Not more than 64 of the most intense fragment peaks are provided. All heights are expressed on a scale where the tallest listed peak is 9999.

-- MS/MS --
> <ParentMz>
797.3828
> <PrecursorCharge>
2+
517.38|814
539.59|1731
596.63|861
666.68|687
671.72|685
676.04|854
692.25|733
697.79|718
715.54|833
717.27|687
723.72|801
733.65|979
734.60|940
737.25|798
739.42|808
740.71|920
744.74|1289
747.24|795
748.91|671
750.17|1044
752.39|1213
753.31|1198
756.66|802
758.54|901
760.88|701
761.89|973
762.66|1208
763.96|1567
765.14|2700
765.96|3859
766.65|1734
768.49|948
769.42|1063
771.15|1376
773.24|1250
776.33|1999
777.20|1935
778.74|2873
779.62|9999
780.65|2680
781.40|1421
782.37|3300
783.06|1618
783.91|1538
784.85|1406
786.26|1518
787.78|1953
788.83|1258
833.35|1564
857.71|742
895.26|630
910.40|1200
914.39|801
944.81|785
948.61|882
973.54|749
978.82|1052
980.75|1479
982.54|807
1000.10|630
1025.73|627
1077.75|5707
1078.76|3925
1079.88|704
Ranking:
1. WSENPPPTDAPASPK, 0.90
Formula: C71H104N18O24
Calculated monoisotopic mass: 1592.7471 Da
Matched intensity: 14%
Stretches of unproven order: W1-N4, P6-K15
Identified fragments: [(517.38, "b4"), (539.59, "y11^2"), (980.75, "y10"), (1077.75, "y11"), (1078.76, "y11 13C")]

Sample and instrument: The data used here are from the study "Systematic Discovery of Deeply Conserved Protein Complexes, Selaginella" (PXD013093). The sample originates from Selaginella moellendorffii. Sample conditions: run type: fraction series; material: green tissue; extract: native protein extract, size exclusion chromatography; fraction: SEC fraction 04. The proteins were cleaved with trypsin. Acquisition was done on Orbitrap Fusion Lumos. Fragment tolerance: 0.5 m/z.